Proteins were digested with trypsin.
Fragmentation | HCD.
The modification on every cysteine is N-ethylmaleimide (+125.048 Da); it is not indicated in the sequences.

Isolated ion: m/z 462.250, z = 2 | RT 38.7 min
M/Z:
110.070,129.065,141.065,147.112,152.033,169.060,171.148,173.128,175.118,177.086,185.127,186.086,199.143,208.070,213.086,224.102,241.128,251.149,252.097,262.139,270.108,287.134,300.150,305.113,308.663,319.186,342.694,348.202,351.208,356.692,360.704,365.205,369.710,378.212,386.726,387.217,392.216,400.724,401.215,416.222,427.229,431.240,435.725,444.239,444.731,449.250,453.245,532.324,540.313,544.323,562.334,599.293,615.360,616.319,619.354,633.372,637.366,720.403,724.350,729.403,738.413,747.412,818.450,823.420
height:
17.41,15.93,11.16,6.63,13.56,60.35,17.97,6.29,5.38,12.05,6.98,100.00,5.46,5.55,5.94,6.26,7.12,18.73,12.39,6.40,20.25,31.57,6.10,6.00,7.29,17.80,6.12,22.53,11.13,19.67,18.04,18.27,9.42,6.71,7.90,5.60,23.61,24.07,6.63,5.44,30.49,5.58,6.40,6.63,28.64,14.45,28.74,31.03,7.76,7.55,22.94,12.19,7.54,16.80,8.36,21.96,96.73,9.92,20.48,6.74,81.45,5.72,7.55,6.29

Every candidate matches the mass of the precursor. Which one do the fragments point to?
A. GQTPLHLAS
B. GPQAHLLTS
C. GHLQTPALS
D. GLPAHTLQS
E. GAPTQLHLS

Result: A, GQTPLHLAS. Number of matched b and y ions: 11 for A, 1 for B, 4 for C, 1 for D and 2 for E.

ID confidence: firm
Matched peaks: 110.070 = imm(H) | 169.060 = b2-NH3 | 177.086 = y2 | 185.127 = internal LA | 186.086 = b2 | 251.149 = internal LH | 270.108 = b3-NH3 | 287.134 = b3 | 308.663 = b6-H2O²⁺ | 319.186 = y6²⁺ | 348.202 = internal PLH | 360.704 = y7-H2O²⁺ | 365.205 = b7-H2O²⁺ | 369.710 = y7²⁺ | 400.724 = b8-H2O²⁺ | 401.215 = b8-NH3²⁺ | 427.229 = y4 | 449.250 = internal TPLH | 453.245 = prec-H2O²⁺ | 532.324 = internal PLHLA | 540.313 = y5 | 616.319 = b6-H2O | 619.354 = y6-H2O | 637.366 = y6 | 720.403 = y7-H2O | 729.403 = b7-H2O | 738.413 = y7 | 747.412 = b7 | 818.450 = b8